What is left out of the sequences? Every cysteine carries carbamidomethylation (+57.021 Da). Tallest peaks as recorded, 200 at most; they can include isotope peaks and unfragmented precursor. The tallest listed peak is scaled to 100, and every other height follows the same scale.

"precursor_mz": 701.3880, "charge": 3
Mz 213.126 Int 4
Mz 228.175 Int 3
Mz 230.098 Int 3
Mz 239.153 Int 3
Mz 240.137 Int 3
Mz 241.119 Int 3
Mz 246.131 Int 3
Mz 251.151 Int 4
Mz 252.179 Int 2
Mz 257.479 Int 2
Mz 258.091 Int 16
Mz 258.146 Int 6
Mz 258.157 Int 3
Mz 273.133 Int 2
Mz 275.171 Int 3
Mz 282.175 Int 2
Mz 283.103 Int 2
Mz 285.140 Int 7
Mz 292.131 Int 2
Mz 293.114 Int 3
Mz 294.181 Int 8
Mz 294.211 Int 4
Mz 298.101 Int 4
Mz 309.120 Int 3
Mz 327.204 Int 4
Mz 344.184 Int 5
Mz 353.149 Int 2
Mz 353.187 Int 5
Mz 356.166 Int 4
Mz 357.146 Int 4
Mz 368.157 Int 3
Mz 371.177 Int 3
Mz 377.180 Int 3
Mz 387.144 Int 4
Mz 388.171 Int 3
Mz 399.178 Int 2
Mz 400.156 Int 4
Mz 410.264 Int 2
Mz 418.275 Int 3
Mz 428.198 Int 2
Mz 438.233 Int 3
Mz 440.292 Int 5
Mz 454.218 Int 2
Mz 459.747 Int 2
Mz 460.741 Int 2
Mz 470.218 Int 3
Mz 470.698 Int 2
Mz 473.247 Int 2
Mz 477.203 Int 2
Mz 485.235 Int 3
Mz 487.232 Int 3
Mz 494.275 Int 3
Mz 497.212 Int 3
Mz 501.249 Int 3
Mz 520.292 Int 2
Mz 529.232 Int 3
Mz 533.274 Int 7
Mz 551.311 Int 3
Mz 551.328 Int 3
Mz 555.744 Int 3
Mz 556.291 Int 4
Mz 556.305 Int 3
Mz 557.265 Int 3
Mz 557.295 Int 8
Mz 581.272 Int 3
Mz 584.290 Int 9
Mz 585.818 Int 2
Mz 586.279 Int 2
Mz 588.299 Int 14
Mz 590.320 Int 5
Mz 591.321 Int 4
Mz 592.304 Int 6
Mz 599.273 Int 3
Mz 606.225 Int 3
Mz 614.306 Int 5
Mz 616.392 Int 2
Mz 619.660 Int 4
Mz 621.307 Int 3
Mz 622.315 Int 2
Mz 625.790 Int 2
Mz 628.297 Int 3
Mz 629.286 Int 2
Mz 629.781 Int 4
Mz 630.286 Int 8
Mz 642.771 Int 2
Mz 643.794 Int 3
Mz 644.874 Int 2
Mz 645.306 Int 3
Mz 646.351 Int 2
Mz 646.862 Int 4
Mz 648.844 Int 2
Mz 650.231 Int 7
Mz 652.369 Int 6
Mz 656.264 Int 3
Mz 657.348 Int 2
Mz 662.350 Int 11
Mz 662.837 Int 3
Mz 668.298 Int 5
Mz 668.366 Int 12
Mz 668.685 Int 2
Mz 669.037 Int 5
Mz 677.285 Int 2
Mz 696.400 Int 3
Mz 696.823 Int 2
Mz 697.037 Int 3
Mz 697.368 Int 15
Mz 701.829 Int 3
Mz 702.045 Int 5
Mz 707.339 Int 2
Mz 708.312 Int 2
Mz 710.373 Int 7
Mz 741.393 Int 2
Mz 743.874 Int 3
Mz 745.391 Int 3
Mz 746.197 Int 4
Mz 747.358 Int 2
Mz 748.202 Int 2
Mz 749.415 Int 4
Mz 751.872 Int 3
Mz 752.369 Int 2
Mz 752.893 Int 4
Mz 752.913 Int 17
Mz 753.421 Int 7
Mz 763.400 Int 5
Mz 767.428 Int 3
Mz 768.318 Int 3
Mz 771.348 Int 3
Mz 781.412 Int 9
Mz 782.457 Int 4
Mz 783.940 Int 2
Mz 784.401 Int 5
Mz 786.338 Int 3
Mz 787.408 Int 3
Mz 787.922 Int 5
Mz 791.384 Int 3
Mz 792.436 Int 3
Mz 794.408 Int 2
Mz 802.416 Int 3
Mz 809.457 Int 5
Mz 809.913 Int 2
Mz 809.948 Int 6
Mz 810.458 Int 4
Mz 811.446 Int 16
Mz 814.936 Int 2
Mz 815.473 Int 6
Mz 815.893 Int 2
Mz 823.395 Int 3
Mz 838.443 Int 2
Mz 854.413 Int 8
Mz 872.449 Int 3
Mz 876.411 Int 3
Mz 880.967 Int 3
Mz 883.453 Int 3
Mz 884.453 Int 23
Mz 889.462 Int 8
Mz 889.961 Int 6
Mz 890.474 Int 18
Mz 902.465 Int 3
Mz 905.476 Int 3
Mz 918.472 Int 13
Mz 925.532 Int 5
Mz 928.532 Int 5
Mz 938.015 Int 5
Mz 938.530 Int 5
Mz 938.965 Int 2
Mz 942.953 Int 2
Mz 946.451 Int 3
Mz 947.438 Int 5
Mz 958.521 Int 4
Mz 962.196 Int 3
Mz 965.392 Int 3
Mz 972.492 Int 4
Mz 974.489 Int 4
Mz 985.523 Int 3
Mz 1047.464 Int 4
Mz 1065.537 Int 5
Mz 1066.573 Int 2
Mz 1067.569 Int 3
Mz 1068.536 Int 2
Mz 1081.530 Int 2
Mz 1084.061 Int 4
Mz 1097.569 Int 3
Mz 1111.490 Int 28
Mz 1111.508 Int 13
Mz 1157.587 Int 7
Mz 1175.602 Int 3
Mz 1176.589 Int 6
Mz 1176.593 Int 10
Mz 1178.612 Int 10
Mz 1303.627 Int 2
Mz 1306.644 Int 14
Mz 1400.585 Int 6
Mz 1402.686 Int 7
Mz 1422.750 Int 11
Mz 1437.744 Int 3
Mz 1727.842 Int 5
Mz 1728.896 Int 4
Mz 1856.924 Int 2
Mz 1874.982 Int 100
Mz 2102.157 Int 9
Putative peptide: VKPCIGGVILFHETLYQK
ID confidence: very strong
Monoisotopic mass: 2101.1394 Da; Precursor mass error: +1.3 ppm; Explained intensity: 29%; Bonds covered: 14 of 17; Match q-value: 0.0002; Stretches of unproven order: G6-V8, Q17-K18
Explained peaks: y2 +QK (275.171); y3 +Y (438.233); y4 +L (551.311); y5 +T (652.369); y6 +E (781.412); y7 +H (918.472); y7++ (459.747); y8 +F (1065.537); y8++ (533.274); y9 +L (1178.612); y10++ +I (646.351); y13++ +GGV (752.913); y14++ +I (809.457); y15++ +C (889.462); y16 +P (1874.982); y17+++ +K (668.366); b2 +VK (228.175); b8 (811.446); y2-NH3 (258.146); y6-H2O (763.400); y15-NH3++ (880.967); b14-H2O++ (767.428); b16-H2O++ (905.476); precursor (2102.157); internal IGGV (327.204); internal ETL (344.184); internal HET (368.157); internal PCI (371.177); internal PCIG (428.198); internal PCIGGV (584.290); y13++ isotope (753.421); y15++ isotope (889.961)

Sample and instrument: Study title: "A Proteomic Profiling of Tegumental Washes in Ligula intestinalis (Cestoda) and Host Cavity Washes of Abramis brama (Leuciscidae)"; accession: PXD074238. Sample details: extract: PBS wash with protease inhibitors. For digestion, trypsin was used. Acquisition instrument: timsTOF Pro.